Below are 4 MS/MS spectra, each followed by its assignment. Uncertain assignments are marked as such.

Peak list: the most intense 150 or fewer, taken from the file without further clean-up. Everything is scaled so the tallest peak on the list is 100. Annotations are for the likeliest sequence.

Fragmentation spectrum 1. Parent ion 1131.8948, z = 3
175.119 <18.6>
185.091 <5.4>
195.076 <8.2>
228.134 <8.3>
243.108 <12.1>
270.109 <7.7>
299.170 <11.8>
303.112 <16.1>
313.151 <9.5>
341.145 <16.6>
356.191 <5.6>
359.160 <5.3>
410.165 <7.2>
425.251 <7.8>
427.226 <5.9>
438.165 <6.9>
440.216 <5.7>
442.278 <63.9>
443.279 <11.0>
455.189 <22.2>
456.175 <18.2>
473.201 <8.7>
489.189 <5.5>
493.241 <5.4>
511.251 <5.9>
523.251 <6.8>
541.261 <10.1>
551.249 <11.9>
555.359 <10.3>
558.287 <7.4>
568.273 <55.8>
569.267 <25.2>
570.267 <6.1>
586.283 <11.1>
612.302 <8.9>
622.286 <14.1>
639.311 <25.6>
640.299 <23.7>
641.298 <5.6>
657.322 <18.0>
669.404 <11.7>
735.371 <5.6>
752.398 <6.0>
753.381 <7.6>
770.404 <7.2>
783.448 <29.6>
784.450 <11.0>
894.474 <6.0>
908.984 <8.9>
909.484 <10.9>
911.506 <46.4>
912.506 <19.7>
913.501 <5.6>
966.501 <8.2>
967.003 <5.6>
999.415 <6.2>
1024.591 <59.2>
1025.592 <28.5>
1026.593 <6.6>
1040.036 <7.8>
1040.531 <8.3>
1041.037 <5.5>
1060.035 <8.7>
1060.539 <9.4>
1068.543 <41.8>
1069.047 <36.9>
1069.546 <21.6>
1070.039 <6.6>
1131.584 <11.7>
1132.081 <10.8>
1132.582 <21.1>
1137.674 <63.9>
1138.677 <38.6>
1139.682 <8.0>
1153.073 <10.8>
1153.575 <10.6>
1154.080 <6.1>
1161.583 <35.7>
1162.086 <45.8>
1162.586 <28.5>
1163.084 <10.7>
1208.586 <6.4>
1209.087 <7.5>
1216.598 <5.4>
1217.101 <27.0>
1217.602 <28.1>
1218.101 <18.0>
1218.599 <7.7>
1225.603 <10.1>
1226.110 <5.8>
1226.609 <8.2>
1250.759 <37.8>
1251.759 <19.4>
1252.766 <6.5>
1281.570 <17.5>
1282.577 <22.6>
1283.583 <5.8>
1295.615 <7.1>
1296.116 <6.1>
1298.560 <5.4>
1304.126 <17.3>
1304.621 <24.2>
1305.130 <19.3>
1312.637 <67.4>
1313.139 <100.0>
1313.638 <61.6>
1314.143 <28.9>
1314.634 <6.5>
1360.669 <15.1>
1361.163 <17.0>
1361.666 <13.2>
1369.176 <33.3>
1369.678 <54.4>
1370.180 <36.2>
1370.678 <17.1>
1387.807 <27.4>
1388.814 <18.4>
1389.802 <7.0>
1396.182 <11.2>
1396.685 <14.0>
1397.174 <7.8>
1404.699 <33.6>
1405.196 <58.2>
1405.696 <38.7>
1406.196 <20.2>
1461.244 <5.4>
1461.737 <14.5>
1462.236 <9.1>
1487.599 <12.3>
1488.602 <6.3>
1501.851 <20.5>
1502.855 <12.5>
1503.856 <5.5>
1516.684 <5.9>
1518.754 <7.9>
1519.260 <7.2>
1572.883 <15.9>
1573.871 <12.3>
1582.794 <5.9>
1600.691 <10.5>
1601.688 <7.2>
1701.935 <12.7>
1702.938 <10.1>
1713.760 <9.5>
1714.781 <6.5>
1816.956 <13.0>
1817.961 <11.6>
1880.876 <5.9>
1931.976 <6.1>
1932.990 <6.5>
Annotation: 175.119 y1, 442.278 y4, 555.359 y5, 669.404 y6, 783.448 y7, 911.506 y8, 1024.591 y9, 1137.674 y10, 1250.759 y11, 1387.807 y12, 1501.851 y13, 1572.883 y14, 1701.935 y15, 1816.956 y16, 908.984 y16++, 1931.976 y17, 966.501 y17++, 1040.036 y18++, 1068.543 y19++, 1161.583 y20++, 1225.603 y21++, 1312.637 y22++, 1369.176 y23++, 1404.699 y24++, 1461.244 y25++, 359.160 b4, 473.201 b5, 586.283 b6, 657.322 b7, 770.404 b8, 425.251 y4-NH3, 894.474 y8-NH3, 1060.035 y19-NH3++, 1153.073 y20-NH3++, 1216.598 y21-H2O++, 1217.101 y21-NH3++, 1304.126 y22-NH3++, 1360.669 y23-NH3++, 1396.182 y24-NH3++, 270.109 b3-H2O, 341.145 b4-H2O, 455.189 b5-H2O, 456.175 b5-NH3, 568.273 b6-H2O, 639.311 b7-H2O, 640.299 b7-NH3, 752.398 b8-H2O, 753.381 b8-NH3, 558.287 a6, 228.134 internal NL, 243.108 internal QN, 299.170 internal ANL, 303.112 internal C(+71.04)Q, 356.191 internal LQN, 489.189 internal C(+71.04)QW, 443.279 y4 isotope, 641.298 b7-NH3 isotope, 784.450 y7 isotope, 909.484 y16++ isotope, 912.506 y8 isotope, 913.501 y8 2nd isotope, 967.003 y17++ isotope, 1025.592 y9 isotope, 1026.593 y9 2nd isotope, 1040.531 y18++ isotope, 1041.037 y18++ 2nd isotope, 1060.539 y19-NH3++ isotope, 1069.047 y19++ isotope, 1069.546 y19++ 2nd isotope, 1070.039 y19++ 3rd isotope, 1138.677 y10 isotope, 1139.682 y10 2nd isotope, 1153.575 y20-NH3++ isotope, 1154.080 y20-NH3++ 2nd isotope, 1162.086 y20++ isotope, 1162.586 y20++ 2nd isotope, 1163.084 y20++ 3rd isotope, 1217.602 y21-NH3++ isotope, 1218.101 y21-NH3++ 2nd isotope, 1218.599 y21-NH3++ 3rd isotope, 1226.110 y21++ isotope, 1226.609 y21++ 2nd isotope, 1251.759 y11 isotope, 1252.766 y11 2nd isotope, 1304.621 y22-NH3++ isotope, 1305.130 y22-NH3++ 2nd isotope, 1313.139 y22++ isotope, 1313.638 y22++ 2nd isotope, 1314.143 y22++ 3rd isotope, 1361.163 y23-NH3++ isotope, 1361.666 y23-NH3++ 2nd isotope, 1369.678 y23++ isotope, 1370.180 y23++ 2nd isotope, 1370.678 y23++ 3rd isotope, 1388.814 y12 isotope, 1396.685 y24-NH3++ isotope, 1405.196 y24++ isotope, 1405.696 y24++ 2nd isotope, 1406.196 y24++ 3rd isotope, 1461.737 y25++ isotope, 1462.236 y25++ 2nd isotope, 1502.855 y13 isotope, 1503.856 y13 2nd isotope, 1702.938 y15 isotope, 1817.961 y16 isotope, 1932.990 y17 isotope
Possible sequences:
* ETGANLAIC(+71.04)QWGFDDEANHLLLQNNLPAVR - 0.90

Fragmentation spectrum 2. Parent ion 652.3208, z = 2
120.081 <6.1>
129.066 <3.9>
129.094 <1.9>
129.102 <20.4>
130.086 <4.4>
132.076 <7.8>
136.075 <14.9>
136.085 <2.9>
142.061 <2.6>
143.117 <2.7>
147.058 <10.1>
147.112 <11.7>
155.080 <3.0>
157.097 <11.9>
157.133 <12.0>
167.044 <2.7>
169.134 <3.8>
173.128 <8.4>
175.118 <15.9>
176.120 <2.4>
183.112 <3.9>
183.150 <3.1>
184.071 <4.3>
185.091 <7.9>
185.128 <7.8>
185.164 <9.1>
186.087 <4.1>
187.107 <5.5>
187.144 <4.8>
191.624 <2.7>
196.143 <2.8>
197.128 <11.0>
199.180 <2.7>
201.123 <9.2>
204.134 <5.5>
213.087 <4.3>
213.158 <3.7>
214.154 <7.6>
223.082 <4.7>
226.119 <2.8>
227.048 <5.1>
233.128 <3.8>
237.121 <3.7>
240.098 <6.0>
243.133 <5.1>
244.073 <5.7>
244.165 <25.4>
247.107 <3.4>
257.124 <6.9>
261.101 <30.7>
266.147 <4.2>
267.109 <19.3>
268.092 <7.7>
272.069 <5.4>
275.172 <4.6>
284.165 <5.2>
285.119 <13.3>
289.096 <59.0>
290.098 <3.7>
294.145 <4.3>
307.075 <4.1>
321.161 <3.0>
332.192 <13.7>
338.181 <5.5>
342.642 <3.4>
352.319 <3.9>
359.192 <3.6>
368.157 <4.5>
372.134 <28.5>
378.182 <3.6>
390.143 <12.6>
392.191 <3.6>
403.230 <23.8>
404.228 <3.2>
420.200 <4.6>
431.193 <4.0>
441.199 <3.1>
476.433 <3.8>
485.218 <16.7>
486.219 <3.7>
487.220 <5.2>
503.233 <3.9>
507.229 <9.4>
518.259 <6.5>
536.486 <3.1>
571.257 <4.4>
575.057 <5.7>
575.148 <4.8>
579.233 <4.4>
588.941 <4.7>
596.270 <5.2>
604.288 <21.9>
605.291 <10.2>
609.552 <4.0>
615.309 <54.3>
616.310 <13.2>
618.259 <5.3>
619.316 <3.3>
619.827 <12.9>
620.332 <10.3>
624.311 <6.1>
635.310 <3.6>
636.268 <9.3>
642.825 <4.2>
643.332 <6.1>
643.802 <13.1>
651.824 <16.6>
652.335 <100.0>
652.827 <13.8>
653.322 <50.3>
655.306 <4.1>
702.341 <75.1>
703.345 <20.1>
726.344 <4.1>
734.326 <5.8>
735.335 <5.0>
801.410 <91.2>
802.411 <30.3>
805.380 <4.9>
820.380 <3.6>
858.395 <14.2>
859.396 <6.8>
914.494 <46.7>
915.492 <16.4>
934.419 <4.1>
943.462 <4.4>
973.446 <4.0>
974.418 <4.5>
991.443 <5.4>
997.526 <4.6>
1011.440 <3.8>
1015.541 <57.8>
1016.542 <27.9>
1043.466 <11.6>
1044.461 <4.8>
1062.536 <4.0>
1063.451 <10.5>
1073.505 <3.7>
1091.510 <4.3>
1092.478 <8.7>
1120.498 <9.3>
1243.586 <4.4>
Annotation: 147.112 y1, 275.172 y3, 332.192 y4, 403.230 y5, 518.259 y6, 615.309 y7, 702.341 y8, 801.410 y9, 914.494 y10, 1015.541 y11, 289.096 b2, 390.143 b3, 503.233 b4, 129.102 y1-H2O, 130.086 y1-NH3, 201.123 y2-NH3, 997.526 y11-H2O, 272.069 b2-NH3, 372.134 b3-H2O, 485.218 b4-H2O, 261.101 a2, 643.802 precursor-NH3++, 129.066 internal AG, 157.097 internal SP-CO, 185.091 internal SP, 185.164 internal IV-CO, 186.087 internal AGG, 187.107 internal VS, 213.087 internal PD, 213.158 internal IV, 257.124 internal AGGA, 290.098 b2 isotope, 486.219 b4-H2O isotope, 616.310 y7 isotope, 703.345 y8 isotope, 802.411 y9 isotope, 915.492 y10 isotope, 1016.542 y11 isotope
Possible sequences:
* NC(+71.04)TIVSPDAGGAK - 0.70

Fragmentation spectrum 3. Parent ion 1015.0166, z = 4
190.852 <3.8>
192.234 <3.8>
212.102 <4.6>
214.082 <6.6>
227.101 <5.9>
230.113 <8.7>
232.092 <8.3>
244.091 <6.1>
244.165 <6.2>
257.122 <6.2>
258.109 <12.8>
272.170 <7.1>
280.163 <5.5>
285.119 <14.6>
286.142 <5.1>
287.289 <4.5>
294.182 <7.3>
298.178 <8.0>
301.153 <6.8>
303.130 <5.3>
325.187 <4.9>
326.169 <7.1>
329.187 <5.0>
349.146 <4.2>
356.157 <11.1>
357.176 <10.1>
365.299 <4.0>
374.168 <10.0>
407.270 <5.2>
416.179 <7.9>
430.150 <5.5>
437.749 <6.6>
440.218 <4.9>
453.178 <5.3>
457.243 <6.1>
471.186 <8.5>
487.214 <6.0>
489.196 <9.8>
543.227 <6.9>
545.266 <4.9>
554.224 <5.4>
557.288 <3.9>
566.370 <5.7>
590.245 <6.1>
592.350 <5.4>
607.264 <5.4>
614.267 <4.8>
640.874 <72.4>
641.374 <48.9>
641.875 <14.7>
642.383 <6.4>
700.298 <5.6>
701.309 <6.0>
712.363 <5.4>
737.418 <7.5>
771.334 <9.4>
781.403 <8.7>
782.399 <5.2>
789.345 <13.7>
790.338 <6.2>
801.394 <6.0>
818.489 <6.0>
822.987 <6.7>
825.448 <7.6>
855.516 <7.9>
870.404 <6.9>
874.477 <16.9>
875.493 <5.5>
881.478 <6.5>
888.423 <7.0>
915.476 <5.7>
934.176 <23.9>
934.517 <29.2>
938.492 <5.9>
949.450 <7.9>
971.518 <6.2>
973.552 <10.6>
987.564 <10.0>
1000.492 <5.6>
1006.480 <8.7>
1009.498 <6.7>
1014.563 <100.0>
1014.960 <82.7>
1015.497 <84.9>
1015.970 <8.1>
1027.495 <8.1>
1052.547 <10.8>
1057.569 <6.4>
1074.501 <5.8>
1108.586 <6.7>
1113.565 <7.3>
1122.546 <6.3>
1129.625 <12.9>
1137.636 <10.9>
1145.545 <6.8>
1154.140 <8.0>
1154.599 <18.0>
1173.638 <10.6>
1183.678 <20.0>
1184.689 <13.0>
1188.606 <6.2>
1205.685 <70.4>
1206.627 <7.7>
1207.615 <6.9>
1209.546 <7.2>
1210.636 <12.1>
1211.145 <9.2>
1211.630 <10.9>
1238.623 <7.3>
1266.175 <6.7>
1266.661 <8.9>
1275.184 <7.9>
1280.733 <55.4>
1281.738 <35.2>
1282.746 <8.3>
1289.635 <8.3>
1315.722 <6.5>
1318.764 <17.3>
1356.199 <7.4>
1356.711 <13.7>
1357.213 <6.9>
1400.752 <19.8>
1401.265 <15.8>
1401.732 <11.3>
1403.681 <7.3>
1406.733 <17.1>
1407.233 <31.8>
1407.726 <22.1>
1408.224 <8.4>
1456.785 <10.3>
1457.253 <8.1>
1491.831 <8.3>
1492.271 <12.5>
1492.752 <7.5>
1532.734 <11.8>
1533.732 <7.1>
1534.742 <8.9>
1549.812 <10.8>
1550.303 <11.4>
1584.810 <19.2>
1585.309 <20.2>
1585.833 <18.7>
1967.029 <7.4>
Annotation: 294.182 y2, 407.270 y3, 737.418 y7, 874.477 y8, 437.749 y8++, 973.552 y9, 325.187 y9+++, 1183.678 y11, 592.350 y11++, 1280.733 y12, 640.874 y12++, 1967.029 y18, 1052.547 y19++, 1154.599 y21++, 1275.184 y23++, 1356.711 y24++, 938.492 y25+++, 1456.785 y26++, 971.518 y26+++, 1492.271 y27++, 1549.812 y28++, 232.092 b3, 303.130 b4, 374.168 b5, 489.196 b6, 590.245 b7, 789.345 b9, 888.423 b10, 1188.606 b35+++, 1266.175 y23-H2O++, 1266.661 y23-NH3++, 214.082 b3-H2O, 285.119 b4-H2O, 356.157 b5-H2O, 471.186 b6-H2O, 700.298 b8-H2O, 771.334 b9-H2O, 870.404 b10-H2O, 212.102 internal TQ-H2O, 227.101 internal EP, 230.113 internal TQ, 258.109 internal AAD, 286.142 internal VAD, 301.153 internal TQA, 357.176 internal AVAD, 416.179 internal ADTQ, 641.374 y12++ isotope, 641.875 y12++ 2nd isotope, 642.383 y12++ 3rd isotope, 1184.689 y11 isotope, 1281.738 y12 isotope, 1282.746 y12 2nd isotope, 1357.213 y24++ isotope, 1550.303 y28++ isotope
Possible sequences:
* SGSAADTQAVADAVTYQLGFHSIELN(+0.98)EPPLVHTAASLFK - 0.55
* SGSAADTQAVADAVTYQLGFHSIELNEPPLVHTAASLFK picked at isotope +1 - 0.30

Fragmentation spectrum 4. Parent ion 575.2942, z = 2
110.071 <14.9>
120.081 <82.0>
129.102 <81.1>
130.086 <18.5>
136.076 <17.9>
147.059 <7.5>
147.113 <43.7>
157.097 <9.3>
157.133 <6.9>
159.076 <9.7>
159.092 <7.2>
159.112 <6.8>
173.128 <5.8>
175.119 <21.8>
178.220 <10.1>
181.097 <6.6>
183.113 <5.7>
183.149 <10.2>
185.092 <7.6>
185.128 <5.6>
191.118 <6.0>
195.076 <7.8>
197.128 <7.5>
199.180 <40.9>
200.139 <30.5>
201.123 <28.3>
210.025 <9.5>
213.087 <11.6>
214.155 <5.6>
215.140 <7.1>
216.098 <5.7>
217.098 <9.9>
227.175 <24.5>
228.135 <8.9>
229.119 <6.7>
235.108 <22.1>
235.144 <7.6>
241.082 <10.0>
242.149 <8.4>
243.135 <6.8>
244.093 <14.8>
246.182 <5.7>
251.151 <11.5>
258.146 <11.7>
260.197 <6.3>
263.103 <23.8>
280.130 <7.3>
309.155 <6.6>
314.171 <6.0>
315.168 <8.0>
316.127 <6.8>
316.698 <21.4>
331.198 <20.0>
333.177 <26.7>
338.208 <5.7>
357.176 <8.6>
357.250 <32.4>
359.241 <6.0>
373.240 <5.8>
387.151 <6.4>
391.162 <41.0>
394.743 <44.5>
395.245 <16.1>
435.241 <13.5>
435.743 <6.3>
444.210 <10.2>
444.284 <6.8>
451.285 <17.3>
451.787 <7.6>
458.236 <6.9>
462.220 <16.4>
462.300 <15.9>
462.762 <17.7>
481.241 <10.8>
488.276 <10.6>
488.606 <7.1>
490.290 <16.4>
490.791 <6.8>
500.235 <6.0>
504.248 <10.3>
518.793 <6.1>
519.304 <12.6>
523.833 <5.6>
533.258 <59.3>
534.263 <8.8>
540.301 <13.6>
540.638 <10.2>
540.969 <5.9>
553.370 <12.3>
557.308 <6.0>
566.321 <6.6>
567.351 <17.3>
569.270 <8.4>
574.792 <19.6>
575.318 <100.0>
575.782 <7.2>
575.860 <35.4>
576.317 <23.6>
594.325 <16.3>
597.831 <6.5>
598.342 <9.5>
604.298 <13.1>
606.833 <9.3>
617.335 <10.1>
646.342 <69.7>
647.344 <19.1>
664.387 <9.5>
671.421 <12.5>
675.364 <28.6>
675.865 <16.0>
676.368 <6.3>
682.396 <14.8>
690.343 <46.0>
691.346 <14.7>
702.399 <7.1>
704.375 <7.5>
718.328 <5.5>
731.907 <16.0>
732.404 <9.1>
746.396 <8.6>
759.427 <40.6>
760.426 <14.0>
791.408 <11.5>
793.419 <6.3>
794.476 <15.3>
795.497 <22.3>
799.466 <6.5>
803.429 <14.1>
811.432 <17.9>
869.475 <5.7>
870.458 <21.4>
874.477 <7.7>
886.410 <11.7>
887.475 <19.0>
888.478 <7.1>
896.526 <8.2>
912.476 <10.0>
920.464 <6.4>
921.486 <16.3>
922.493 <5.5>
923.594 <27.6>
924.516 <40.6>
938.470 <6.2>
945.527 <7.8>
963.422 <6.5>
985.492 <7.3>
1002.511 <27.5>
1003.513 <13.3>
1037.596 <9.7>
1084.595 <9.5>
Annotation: 147.113 y1, 333.177 y2, 462.220 y3, 533.258 y4, 646.342 y5, 759.427 y6, 1002.511 y8, 263.103 b2, 391.162 b3, 504.248 b4, 617.335 b5, 129.102 y1-H2O, 130.086 y1-NH3, 315.168 y2-H2O, 444.210 y3-H2O, 869.475 y7-H2O, 870.458 y7-NH3, 435.241 y7-H2O++, 985.492 y8-NH3, 235.108 a2, 314.171 internal LAE, 357.176 internal DQL, 387.151 internal AEE(+57.02), 500.235 internal LAEE(+57.02), 120.081 Imm-F, 435.743 y7-H2O++ isotope, 534.263 y4 isotope, 647.344 y5 isotope, 760.426 y6 isotope, 1003.513 y8 isotope
Possible sequences:
* FDQLLAEE(+57.02)K - 0.75

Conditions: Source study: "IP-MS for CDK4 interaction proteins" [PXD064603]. Species sampled: Homo sapiens. Recorded for this sample: strain: HEK-293T; material: cells; genotype: Flag empty vector; treatment: anti-Flag immunoprecipitation; time: 48 h after transfection; extract: Flag M2-agarose pull-down, SDS-PAGE. Peptides were produced with trypsin as the protease. Fragmentation: HCD; instrument: Orbitrap Fusion Lumos.